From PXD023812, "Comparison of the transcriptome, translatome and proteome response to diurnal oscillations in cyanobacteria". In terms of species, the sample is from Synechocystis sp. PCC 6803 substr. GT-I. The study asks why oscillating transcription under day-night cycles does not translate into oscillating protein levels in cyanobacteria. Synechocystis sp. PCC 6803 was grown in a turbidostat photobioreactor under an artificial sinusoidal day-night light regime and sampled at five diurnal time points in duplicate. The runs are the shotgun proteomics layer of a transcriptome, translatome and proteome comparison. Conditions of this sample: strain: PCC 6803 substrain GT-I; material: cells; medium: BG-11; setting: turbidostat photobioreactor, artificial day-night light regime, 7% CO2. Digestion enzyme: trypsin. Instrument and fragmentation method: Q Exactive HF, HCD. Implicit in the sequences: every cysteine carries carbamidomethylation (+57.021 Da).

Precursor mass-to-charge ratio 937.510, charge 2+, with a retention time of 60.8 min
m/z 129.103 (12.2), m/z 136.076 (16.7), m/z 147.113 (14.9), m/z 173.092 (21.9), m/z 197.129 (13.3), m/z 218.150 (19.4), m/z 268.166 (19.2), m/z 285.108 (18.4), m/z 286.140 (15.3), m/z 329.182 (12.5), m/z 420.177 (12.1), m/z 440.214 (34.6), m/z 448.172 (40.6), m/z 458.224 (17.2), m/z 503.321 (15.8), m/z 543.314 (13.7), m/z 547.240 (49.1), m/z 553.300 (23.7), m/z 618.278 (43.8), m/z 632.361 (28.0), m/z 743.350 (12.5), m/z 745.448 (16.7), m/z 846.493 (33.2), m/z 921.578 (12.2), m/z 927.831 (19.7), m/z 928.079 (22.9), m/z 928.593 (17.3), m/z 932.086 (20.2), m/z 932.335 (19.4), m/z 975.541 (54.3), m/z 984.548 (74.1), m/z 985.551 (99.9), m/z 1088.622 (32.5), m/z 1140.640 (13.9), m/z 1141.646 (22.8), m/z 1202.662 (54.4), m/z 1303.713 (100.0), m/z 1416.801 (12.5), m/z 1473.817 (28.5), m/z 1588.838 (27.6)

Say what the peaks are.
147.113: y1 | 218.150: y2 | 503.321: y5 | 632.361: y6 | 745.448: y7 | 846.493: y8 | 975.541: y9 | 1088.622: y10 | 1202.662: y11 | 1303.713: y12 | 1416.801: y13 | 1473.817: y14 | 1588.838: y15 | 173.092: b2 | 458.224: b5 | 129.103: y1-18 | 268.166: b3-18 | 440.214: b5-18 | 553.300: b6-18 | 286.140: int IDG | 329.182: int LTN

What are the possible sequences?
ATIDGLTNLETIETAIAK (prob. 99%)

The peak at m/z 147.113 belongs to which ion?
At m/z 147.113 the ion is y1, which denotes the last residue (K), charge 1+.

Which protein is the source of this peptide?
A-adding tRNA nucleotidyltransferase (sll1253, P74081), residues 815 to 832.